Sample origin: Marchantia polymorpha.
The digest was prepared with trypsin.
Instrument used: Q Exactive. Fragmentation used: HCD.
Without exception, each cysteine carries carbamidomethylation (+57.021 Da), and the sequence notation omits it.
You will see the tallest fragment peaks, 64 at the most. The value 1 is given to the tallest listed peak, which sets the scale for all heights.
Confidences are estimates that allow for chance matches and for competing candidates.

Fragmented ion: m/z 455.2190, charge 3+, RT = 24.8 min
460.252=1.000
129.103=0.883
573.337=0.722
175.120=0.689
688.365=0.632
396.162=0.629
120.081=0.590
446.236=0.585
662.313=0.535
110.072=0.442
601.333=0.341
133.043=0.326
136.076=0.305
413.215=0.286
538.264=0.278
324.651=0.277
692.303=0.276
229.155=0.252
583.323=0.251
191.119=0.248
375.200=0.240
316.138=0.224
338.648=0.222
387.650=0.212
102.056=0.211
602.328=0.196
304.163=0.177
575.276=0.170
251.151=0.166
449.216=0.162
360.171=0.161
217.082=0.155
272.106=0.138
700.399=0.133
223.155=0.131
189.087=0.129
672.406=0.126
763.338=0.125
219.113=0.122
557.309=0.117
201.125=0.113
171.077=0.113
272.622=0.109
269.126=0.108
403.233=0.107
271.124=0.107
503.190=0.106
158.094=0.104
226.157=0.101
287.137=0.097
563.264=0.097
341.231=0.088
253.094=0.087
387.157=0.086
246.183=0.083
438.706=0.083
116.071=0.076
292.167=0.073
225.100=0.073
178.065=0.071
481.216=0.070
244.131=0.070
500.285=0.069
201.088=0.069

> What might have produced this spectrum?
* CKYSHDLGVER: secure

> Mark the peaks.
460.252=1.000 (y4)
129.103=0.883 (?)
573.337=0.722 (y5)
175.120=0.689 (y1)
688.365=0.632 (y6)
396.162=0.629 (b6^2+)
120.081=0.590 (?)
446.236=0.585 (?)
662.313=0.535 (?)
110.072=0.442 (imm(H))
601.333=0.341 (?)
133.043=0.326 (a1)
136.076=0.305 (imm(Y))
413.215=0.286 (y7^2+)
538.264=0.278 (y9^2+)
324.651=0.277 (?)
692.303=0.276 (?)
229.155=0.252 (?)
583.323=0.251 (?)
191.119=0.248 (?)
375.200=0.240 (?)
316.138=0.224 (?)
338.648=0.222 (b5^2+)
387.650=0.212 (b6-17^2+)
102.056=0.211 (imm(E))
602.328=0.196 (?)
304.163=0.177 (y2)
575.276=0.170 (?)
251.151=0.166 (?)
449.216=0.162 (precursor-18^3+)
360.171=0.161 (?)
217.082=0.155 (?)
272.106=0.138 (b2-17)
700.399=0.133 (?)
223.155=0.131 (?)
189.087=0.129 (?)
672.406=0.126 (?)
763.338=0.125 (?)
219.113=0.122 (?)
557.309=0.117 (?)
201.125=0.113 (?)
171.077=0.113 (?)
272.622=0.109 (?)
269.126=0.108 (?)
403.233=0.107 (y3)
271.124=0.107 (b2-18)
503.190=0.106 (internal-YSHD)
158.094=0.104 (y1-17)
226.157=0.101 (?)
287.137=0.097 (y2-17)
563.264=0.097 (?)
341.231=0.088 (?)
253.094=0.087 (internal-HD)
387.157=0.086 (b6-18^2+)
246.183=0.083 (?)
438.706=0.083 (?)
116.071=0.076 (?)
292.167=0.073 (internal-KY)
225.100=0.073 (internal-SH)
178.065=0.071 (?)
481.216=0.070 (b8^2+)
244.131=0.070 (?)
500.285=0.069 (?)
201.088=0.069 (?)
Likely interfering peptide: LRETTVSEAAER, charge 3, m/z 454.57; its peaks: y3 375.20, y4 446.24, b4 500.29, b5 601.33, y6 662.31, b6 700.40